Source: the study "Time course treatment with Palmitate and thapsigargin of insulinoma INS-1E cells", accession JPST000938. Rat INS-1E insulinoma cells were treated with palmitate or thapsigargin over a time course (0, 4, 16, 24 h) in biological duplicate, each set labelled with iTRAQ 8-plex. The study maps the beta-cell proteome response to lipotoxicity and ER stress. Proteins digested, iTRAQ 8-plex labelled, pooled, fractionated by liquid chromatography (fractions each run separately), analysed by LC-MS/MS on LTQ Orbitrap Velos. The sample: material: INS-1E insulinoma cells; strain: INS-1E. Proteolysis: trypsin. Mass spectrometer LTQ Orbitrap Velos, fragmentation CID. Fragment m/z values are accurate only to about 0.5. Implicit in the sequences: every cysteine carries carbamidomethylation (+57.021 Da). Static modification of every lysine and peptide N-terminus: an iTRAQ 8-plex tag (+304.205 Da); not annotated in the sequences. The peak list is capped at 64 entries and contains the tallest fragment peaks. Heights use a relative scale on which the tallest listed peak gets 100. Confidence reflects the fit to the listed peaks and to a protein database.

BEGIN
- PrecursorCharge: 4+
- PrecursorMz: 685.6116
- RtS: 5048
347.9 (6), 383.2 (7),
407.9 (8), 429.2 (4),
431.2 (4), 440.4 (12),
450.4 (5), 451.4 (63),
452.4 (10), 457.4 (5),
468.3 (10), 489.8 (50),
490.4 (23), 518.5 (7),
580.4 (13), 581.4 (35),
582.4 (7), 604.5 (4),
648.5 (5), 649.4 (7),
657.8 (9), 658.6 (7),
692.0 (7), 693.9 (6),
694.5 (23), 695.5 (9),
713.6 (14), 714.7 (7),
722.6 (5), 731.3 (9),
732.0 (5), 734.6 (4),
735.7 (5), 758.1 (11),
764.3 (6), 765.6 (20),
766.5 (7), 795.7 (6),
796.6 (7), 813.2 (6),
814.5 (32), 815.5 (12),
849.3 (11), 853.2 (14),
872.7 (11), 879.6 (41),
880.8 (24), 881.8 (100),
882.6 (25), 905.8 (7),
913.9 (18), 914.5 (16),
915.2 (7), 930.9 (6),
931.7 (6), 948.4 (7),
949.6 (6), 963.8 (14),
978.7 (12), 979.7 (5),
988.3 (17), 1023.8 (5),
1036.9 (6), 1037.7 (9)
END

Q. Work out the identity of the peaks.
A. 440.4 (a1) | 451.4 (y1) | 452.4 (y1 13C) | 457.4 (y5++) | 468.3 (b1) | 580.4 (y2) | 581.4 (b2) | 582.4 (b2 13C) | 649.4 (y3-H2O) | 657.8 (y8++) | 694.5 (b3) | 695.5 (b3 13C) | 713.6 (b10++) | 731.3 (y9++) | 765.6 (b4) | 766.5 (b4 13C) | 795.7 (y10++) | 796.6 (y4-H2O) | 814.5 (y4) | 815.5 (y4 13C) | 853.2 (y11++) | 872.7 (y12-H2O++) | 879.6 (b5) | 880.8 (b5 13C) | 881.8 (y12++) | 913.9 (b13++) | 963.8 (b14++) | 978.7 (b6) | 979.7 (b6 13C) | 988.3 (y14++) | 1023.8 (y15++)

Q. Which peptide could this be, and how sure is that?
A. {"YILANVGDQFCQLVM(+15.99)SEK": "99%"}

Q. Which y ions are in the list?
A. y1, y2, y4, y5, y8, y9, y10, y11, y12, y14 and y15.

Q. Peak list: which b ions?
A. b1, b2, b3, b4, b5, b6, b10, b13 and b14.

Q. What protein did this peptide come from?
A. Lysine-specific demethylase (Kdm3b, A0A8I5ZXX2, Rattus norvegicus), residues 990 to 1007.

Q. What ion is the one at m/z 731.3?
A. The peak at m/z 731.3 belongs to y9++, i.e. the last 9 residues (FCQLVMSEK), charge 2+.